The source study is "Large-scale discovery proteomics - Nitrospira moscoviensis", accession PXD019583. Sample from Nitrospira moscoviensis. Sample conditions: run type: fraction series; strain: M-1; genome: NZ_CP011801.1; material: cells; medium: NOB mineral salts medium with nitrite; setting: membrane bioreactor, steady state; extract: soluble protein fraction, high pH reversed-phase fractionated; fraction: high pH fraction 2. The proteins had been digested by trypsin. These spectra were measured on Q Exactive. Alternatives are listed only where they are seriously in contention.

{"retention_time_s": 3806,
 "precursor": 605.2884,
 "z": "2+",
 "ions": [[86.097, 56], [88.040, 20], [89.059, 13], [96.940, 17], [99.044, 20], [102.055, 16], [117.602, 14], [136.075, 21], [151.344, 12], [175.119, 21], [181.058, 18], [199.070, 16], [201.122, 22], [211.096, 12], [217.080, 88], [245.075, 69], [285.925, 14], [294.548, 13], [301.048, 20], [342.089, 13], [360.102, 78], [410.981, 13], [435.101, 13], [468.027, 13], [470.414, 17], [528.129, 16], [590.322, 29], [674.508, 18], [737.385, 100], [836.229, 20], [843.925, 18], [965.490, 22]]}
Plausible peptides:
1. DEDIFNTISR (firm)
Theoretical neutral mass: 1208.5673 Da; Precursor mass error: -4.2 ppm; Share of listed intensity explained: 63%; Bond coverage: 5 of 9; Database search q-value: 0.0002
Interpreted peaks: 86.097 = imm(L/I), 88.040 = a1, 102.055 = imm(E), 175.119 = y1, 201.122 = internal-IS, 217.080 = a2, 245.075 = b2, 342.089 = b3-H2O, 360.102 = b3, 590.322 = y5, 737.385 = y6, 965.490 = y8